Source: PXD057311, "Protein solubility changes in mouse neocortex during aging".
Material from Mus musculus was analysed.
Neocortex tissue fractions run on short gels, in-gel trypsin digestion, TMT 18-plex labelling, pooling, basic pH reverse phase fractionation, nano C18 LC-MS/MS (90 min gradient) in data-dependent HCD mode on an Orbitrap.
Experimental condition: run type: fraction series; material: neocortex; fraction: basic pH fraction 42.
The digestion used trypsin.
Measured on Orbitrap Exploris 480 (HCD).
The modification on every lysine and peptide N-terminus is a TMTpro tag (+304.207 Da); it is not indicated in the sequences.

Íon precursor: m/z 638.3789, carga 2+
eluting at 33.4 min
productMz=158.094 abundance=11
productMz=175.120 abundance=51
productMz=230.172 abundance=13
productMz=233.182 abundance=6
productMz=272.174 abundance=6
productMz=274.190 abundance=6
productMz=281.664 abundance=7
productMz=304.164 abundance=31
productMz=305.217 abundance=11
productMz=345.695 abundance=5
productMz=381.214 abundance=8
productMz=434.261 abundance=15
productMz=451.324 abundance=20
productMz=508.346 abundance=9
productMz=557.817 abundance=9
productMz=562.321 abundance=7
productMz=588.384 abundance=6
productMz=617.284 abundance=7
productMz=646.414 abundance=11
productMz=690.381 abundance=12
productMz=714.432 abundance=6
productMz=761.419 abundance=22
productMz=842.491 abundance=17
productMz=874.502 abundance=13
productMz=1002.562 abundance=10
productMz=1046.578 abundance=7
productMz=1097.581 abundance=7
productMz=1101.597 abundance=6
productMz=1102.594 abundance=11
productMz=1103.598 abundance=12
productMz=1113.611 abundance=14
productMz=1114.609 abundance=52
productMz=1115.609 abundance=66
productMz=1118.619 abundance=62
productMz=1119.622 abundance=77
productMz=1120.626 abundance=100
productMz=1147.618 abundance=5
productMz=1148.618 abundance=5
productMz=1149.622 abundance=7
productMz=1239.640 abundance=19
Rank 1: EQQALQVR
Certainty: confident
Mods: only the fixed ones
Calculated monoisotopic mass: 1274.7267 Da
Matched intensity: 23%
Bond coverage: 7 of 7
Protein: N-lysine methyltransferase SETD6 (Setd6, Q9CWY3)
Location: 451-458
Organism: Mus musculus
Interpreted peaks: y1-NH3 at 158.094, y1 at 175.120, y2 at 274.190, whole tag at 305.217, b1 at 434.261, b2 at 562.321, b3 at 690.381, y6 at 714.432, b4 at 761.419, y7 at 842.491, b5 at 874.502, b6 at 1002.562